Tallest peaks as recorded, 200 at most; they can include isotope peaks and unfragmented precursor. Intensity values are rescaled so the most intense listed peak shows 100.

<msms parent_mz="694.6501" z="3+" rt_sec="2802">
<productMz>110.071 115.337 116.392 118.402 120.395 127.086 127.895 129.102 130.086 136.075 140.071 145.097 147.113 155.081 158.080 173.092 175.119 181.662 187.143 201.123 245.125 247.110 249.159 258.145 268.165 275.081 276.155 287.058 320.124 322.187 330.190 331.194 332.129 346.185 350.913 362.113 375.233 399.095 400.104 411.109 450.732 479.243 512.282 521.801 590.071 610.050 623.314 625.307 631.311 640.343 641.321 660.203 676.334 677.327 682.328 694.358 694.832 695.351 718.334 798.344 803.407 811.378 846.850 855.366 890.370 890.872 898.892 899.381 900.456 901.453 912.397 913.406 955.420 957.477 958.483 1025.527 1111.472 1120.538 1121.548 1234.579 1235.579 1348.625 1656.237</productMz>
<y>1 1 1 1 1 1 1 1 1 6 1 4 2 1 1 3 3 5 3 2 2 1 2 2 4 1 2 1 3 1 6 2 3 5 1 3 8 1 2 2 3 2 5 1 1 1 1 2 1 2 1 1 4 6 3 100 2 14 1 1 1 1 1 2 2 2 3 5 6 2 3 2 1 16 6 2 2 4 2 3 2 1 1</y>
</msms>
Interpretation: ATISNC(cam)SNNYGPYQHVEK
Certainty: almost certain, 99%
Modified residues: carbamidomethylation on C6 | Elemental formula: C88H132N26O31S | Bond coverage: 15 of 17 | Protein match: dTDP-glucose 4,6-dehydratase (rmlB, P9WN65) | Location: 169-186 | Protein's organism: Mycobacterium tuberculosis | Measured neutral mass: 2080.928 Da | Stretches of unproven order: A1-T2, H15-V16
Interpreted peaks:
110.071 imm. H
129.102 y(1)-H2O
130.086 y(1)-NH3
136.075 imm. Y
145.097 a(2)
147.113 y(1)
155.081 b(2)-H2O
173.092 b(2)
201.123 internal IS
258.145 y(2)-H2O
268.165 b(3)-H2O
275.081 internal NC(cam)
276.155 y(2)
362.113 internal SNC(cam)
450.732 y(7) 2+
479.243 y(8) 2+
512.282 y(4)
623.314 y(5)-NH3
625.307 internal PYQHV
640.343 y(5)
718.334 y(12) 2+
798.344 y(13) 2+
803.407 y(6)
846.850 y(14)-NH3 2+
855.366 y(14) 2+
890.370 y(15)-NH3 2+
890.872 y(15)-NH3 2+ isotope
898.892 y(15) 2+
900.456 y(7)
901.453 y(7) isotope
955.420 y(16) 2+
957.477 y(8)
958.483 y(8) isotope
1120.538 y(9)
1121.548 y(9) isotope
1234.579 y(10)
1235.579 y(10) isotope
1348.625 y(11)

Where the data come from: Material from Mycobacterium tuberculosis H37Rv was analysed. Peptides were generated by digestion with trypsin. The instrument used was Orbitrap Eclipse.